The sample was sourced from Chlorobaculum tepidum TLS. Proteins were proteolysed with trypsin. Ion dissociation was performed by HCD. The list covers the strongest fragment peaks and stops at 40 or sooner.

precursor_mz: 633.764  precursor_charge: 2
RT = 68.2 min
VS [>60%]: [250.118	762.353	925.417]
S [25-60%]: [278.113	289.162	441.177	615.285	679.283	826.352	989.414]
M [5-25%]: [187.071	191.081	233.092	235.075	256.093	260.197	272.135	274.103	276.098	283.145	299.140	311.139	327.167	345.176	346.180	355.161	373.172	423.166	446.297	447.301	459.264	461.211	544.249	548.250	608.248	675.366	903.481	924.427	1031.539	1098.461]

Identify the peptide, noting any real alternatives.
NYYFAM(+15.99)GDNR [0.99]

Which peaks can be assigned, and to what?
289.162	y2
461.211	y4
608.248	y5
679.283	y6
826.352	y7
989.414	y8
278.113	b2
441.177	b3
272.135	y2-NH3
544.249	y5-CH4SO
615.285	y6-CH4SO
762.353	y7-CH4SO
925.417	y8-CH4SO
423.166	b3-H2O
250.118	a2
283.145	int(YF-CO)
311.139	int(YF)

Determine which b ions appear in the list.
b2 and b3.

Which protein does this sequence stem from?
Signal peptidase I (lepB, Q8KCH1), residues 216 to 225.

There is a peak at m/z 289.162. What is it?
m/z 289.162 is due to y2, that is, the last 2 residues (NR), charge 1+.

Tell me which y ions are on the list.
y2, y4, y5, y6, y7 and y8.